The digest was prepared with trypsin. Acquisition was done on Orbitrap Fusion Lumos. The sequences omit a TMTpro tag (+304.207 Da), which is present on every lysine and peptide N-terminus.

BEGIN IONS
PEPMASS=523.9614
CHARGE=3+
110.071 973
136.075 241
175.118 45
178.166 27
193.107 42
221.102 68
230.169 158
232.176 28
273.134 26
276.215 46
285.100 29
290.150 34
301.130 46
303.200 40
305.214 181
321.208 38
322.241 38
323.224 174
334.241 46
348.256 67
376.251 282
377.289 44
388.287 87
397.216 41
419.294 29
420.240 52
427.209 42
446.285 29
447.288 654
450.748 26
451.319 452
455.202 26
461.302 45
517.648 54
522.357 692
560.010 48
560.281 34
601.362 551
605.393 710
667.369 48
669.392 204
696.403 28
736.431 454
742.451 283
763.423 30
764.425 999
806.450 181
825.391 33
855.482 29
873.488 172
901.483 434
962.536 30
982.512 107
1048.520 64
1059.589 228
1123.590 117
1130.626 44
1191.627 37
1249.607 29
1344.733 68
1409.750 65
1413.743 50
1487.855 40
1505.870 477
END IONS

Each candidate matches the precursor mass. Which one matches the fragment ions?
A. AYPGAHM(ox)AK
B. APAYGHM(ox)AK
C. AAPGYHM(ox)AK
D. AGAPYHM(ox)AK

Result: C, AAPGYHM(ox)AK. Per candidate, the matched b and y ions number 9 for A, 9 for B, 12 for C and 10 for D.

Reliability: high
Ions assigned: 451.319 is y(1) +K; 522.357 is y(2) +A; 669.392 is y(3) +M(ox); 806.450 is y(4) +H; 1123.590 is y(7) +PGY; 376.251 is b(1) +A; 447.288 is b(2) +A; 601.362 is b(4) +PG; 764.425 is b(5) +Y; 901.483 is b(6) +H; 1048.520 is b(7) +M(ox); 560.281 is b(8) 2+ +A; 605.393 is y(3)-CH4SO; 742.451 is y(4)-CH4SO; 962.536 is y(6)-CH4SO; 1059.589 is y(7)-CH4SO; 1130.626 is y(8)-CH4SO; 348.256 is a(1); 419.294 is a(2); 736.431 is a(5); 873.488 is a(6); 273.134 is internal YH-CO; 285.100 is internal HM(ox); 301.130 is internal YH; 455.202 is internal PGYH; 110.071 is immonium H; 136.075 is immonium Y; 305.214 is tag ion